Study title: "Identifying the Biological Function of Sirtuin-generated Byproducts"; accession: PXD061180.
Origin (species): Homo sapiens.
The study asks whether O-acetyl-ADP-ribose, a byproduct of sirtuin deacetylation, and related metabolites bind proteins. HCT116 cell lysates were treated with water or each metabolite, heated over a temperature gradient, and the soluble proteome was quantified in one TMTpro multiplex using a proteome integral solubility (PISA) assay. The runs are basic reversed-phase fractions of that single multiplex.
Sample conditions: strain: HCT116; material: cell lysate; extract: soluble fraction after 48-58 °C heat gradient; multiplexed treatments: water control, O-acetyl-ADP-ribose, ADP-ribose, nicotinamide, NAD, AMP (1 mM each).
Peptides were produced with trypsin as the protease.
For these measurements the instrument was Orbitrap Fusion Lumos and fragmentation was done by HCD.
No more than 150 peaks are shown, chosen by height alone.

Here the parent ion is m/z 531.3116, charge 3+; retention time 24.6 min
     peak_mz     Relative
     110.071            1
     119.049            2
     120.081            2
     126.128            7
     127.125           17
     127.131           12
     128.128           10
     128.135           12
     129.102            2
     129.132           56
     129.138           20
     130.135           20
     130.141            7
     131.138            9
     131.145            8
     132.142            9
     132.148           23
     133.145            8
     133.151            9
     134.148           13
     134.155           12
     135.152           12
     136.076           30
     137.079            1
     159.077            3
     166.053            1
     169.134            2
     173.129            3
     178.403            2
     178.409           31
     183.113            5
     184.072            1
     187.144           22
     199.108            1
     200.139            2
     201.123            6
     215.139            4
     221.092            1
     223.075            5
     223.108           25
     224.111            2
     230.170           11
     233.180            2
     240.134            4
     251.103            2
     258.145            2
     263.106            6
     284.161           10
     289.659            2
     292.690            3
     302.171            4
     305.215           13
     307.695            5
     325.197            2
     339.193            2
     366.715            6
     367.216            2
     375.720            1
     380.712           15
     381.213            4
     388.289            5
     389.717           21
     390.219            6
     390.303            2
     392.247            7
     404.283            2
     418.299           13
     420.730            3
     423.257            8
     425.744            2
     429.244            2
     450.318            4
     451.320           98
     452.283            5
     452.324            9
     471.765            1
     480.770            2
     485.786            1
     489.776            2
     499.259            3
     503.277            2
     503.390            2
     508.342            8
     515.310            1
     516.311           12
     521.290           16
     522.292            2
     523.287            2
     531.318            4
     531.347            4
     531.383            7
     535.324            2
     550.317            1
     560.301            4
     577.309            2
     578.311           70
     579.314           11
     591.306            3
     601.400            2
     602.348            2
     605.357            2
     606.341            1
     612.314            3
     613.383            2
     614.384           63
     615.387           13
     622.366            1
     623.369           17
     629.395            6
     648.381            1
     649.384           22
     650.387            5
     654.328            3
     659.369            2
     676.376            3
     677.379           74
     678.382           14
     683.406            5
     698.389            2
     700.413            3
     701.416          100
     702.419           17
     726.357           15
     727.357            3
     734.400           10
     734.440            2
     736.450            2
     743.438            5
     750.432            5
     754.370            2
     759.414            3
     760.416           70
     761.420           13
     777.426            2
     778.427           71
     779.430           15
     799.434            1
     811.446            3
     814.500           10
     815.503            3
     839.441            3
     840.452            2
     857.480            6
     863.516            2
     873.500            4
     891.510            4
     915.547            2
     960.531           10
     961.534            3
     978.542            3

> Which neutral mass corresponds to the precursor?
Computed: 1590.913 Da. Method: (m/z − 1.00728) × 3.

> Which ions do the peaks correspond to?
reporter ion at 126.13, reporter ion at 127.13, reporter ion at 127.13, reporter ion at 128.13, reporter ion at 128.14, reporter ion at 129.13, reporter ion at 129.14, reporter ion at 130.14, reporter ion at 130.14, reporter ion at 131.14, reporter ion at 131.15, reporter ion at 132.14, reporter ion at 132.15, reporter ion at 133.15, reporter ion at 133.15, reporter ion at 134.15, reporter ion at 134.16, reporter ion at 135.15, Imm-Y at 136.08, Imm-Y 13C at 137.08, internal VT-28 at 173.13, internal VT-18 at 183.11, internal TI-28 at 187.14, internal VT at 201.12, internal TI at 215.14, internal SY-28 at 223.11, internal SY-28 13C at 224.11, internal GVT-18 at 240.13, internal SY at 251.10, internal GVT at 258.15, internal TIS-18 at 284.16, internal TIS at 302.17, intact tag at 305.22, y(2)^2 at 307.70, b(1) at 392.25, y(1) at 451.32, y(1) 13C at 452.32, b(2)-18 at 503.28, b(2) at 521.29, b(2) 13C at 522.29, a(3) at 550.32, b(3)-18 at 560.30, b(3) at 578.31, b(3) 13C at 579.31, y(2) at 614.38, y(2) 13C at 615.39, a(4) at 649.38, a(4) 13C at 650.39, b(4)-18 at 659.37, b(4) at 677.38, b(4) 13C at 678.38, y(3)-18 at 683.41, y(3) at 701.42, y(3) 13C at 702.42, a(5) at 750.43, b(5)-18 at 760.42, b(5)-18 13C at 761.42, b(5) at 778.43, b(5) 13C at 779.43, y(4) at 814.50, y(4) 13C at 815.50, a(6) at 863.52, b(6)-18 at 873.50, b(6) at 891.51, y(5) at 915.55, b(7)-18 at 960.53, b(7)-18 13C at 961.53, b(7) at 978.54

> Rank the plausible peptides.
1) [+304.2071]-SEGVTISYK[+304.2071]: confident

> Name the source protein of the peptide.
Integrin beta-1 (ITGB1, P05556), residues 390 to 398.

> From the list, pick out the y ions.
y1, y2, y3, y4 and y5.

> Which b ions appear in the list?
b1, b2, b3, b4, b5, b6 and b7.